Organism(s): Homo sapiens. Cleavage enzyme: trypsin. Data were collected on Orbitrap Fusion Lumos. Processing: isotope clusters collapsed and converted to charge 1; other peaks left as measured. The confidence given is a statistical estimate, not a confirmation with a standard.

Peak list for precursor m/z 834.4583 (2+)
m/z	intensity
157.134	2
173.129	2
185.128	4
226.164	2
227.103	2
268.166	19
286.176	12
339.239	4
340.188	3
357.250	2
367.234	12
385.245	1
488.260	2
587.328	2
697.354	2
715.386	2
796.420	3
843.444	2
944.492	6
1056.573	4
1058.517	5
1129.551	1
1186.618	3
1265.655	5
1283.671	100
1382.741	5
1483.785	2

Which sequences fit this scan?
ALTVPELTQQVFDAK[Label:13C(6)15N(2)]
Match confidence: 99%

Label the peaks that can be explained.
226.164 (y2), 488.260 (y4), 587.328 (y5), 715.386 (y6), 843.444 (y7), 944.492 (y8), 1186.618 (y10), 1283.671 (y11), 1382.741 (y12), 1483.785 (y13), 185.128 (b2), 286.176 (b3), 385.245 (b4), 1265.655 (y11-H2O), 268.166 (b3-H2O), 367.234 (b4-H2O), 157.134 (a2), 357.250 (a4), 227.103 (int. PE), 340.188 (int. PEL), 697.354 (int. PELTQQ)